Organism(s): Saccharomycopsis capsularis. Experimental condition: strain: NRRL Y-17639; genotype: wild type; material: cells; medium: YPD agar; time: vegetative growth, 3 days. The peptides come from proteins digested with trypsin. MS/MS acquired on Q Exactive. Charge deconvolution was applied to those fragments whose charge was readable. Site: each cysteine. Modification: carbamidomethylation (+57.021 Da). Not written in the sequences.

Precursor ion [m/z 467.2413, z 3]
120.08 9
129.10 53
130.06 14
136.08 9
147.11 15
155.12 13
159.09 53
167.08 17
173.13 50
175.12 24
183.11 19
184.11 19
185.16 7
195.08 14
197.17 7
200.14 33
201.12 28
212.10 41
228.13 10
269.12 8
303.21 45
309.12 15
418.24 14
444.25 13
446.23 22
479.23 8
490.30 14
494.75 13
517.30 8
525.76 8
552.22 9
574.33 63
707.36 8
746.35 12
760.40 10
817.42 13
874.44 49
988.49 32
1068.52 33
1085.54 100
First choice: LSNPNGGWGVDRK - near certain
Formula: C60H94N20O19; Calculated mass: 1398.7004 Da; Share of listed intensity explained: 72%; Bonds covered: 11 of 12; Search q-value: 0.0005; Protein match: Ribosomal 60S subunit protein L7A (DASC09_000330, A0AAV5QD89)
Peak assignments: y1 +K (147.11); y2 +R (303.21); y3 +D (418.24); y4 +V (517.30); y5 +G (574.33); y6 +W (760.40); y7 +G (817.42); y8 +G (874.44); y9 +N (988.49); y9^2 (494.75); y10 +P (1085.54); b2 +LS (201.12); y1-H2O (129.10); y10-NH3 (1068.52); b2-H2O (183.11); a2 (173.13); int NP-CO (184.11); int NP (212.10); int PNG (269.12); immonium W (159.09)